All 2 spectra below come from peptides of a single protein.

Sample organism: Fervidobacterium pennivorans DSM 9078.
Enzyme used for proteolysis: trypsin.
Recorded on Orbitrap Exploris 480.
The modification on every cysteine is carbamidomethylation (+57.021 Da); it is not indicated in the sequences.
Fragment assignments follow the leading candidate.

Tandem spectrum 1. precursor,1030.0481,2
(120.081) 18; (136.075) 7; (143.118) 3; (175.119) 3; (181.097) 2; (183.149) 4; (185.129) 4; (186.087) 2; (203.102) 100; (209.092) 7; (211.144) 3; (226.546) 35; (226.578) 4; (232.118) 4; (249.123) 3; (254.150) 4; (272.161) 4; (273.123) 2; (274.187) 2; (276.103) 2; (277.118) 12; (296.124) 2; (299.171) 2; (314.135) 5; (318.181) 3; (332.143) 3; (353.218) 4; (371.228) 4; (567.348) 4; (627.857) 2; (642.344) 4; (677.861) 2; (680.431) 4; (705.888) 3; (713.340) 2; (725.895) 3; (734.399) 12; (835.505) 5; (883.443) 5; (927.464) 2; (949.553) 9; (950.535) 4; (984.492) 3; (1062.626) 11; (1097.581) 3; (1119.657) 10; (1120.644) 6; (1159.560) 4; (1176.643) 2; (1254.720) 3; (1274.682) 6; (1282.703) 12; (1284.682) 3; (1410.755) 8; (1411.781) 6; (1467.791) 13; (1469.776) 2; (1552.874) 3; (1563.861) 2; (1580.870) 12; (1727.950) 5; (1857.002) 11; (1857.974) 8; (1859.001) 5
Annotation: y2 +PS = 203.102; y3 +E = 332.143; b2 +IA = 185.129; b3 +S = 272.161; b4 +V = 371.228; b8 = 835.505; b9 +N = 949.553; b10 +L = 1062.626; b11 +G = 1119.657; b12 +Y = 1282.703; b13 +Q = 1410.755; b13++ = 705.888; b14 +G = 1467.791; b14++ = 734.399; b15 +I = 1580.870; b16 +F = 1727.950; b17 +E = 1857.002; y3-H2O = 314.135; y17-NH3 = 1857.974; b3-H2O = 254.150; b4-H2O = 353.218; b6-H2O = 567.348; b7-H2O = 680.431; b14-NH3++ = 725.895; b15-NH3 = 1563.861; a12 = 1254.720; a15 = 1552.874; QG internal = 186.087; FE-CO internal = 249.123; FE internal = 277.118; QGI internal = 299.171; GIF internal = 318.181; imm(F) = 120.081; imm(Y) = 136.075
Top candidate: IASVLTIHNLGYQGIFEPS
ID confidence: 0.99
Could also be: -

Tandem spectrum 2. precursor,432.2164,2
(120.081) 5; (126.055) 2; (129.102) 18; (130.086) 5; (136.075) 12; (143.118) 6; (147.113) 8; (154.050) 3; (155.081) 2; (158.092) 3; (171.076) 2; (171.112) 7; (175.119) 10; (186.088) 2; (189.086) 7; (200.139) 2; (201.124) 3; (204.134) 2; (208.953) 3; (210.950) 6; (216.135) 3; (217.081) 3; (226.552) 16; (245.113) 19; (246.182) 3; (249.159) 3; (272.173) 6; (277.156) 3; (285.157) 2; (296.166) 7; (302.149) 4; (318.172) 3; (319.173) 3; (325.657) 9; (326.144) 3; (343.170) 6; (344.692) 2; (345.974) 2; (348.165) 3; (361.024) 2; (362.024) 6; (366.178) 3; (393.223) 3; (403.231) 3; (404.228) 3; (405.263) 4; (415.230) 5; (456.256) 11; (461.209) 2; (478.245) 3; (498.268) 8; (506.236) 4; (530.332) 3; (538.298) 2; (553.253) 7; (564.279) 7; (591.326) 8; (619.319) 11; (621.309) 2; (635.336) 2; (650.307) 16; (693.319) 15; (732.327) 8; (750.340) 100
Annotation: y2 +PE = 245.113; y4 +RY = 564.279; y5 +E = 693.319; y6 +G = 750.340; b2 +LG = 171.112; b4 +ER = 456.256; b5 +Y = 619.319; y6-H2O = 732.327; a2 = 143.118; a5 = 591.326; GER internal = 343.170; GERY internal = 506.236; imm(Y) = 136.075
Top candidate: LGERYPE
ID confidence: 0.98
Could also be: -

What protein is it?
Glycogen synthase (glgA, H9UAQ9).

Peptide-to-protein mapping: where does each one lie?
IASVLTIHNLGYQGIFEPS (163-181), LGERYPE (347-353).

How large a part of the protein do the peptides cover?
They cover 26 of 484 residues (5%).